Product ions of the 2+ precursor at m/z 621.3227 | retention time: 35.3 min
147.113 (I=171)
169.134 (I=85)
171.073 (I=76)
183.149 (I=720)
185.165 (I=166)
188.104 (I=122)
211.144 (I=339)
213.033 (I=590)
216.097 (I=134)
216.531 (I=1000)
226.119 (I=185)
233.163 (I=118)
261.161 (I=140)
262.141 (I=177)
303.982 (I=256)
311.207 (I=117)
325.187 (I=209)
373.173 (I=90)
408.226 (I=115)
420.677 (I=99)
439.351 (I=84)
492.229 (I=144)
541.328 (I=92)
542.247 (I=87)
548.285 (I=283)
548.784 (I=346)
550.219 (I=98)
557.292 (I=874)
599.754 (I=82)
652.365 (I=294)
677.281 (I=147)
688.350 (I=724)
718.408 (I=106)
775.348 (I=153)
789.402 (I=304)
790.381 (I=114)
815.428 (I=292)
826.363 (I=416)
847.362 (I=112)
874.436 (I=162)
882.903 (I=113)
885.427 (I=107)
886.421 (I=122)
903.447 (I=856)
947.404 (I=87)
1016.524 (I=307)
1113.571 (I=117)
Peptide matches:
#1 GAPLNTPVTEDK 0.99
Modified residues: none
Formula: C53H88N14O20
Calculated mass: 1240.6299 Da
Explained intensity: 56%
Bond coverage: 8 of 11
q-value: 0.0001
Organism: Danio rerio
Peak identities: y1 = 147.113, int(PL-CO) = 183.149, int(NT-CO) = 188.104, int(PL) = 211.144, int(NT) = 216.097, b3 = 226.119, y2 = 262.141, int(PLN) = 325.187, y3-H2O = 373.173, y4 = 492.229, int(PVTED) = 542.247, y10-H2O^2+ = 548.285, y10-NH3^2+ = 548.784, y10^2+ = 557.292, y6 = 688.350, y7 = 789.402, y8-H2O = 885.427, y8-NH3 = 886.421, y8 = 903.447, y9 = 1016.524, y10 = 1113.571

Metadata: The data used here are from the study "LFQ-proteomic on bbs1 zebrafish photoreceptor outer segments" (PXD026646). The origin of the sample is Danio rerio. Sample details: material: photoreceptor outer segments (retina); genotype: bbs1 knockout; time: adult, 5 months; extract: sucrose gradient enriched outer segments. Digestion: trypsin. Fragmentation: HCD; instrument: Q Exactive HF.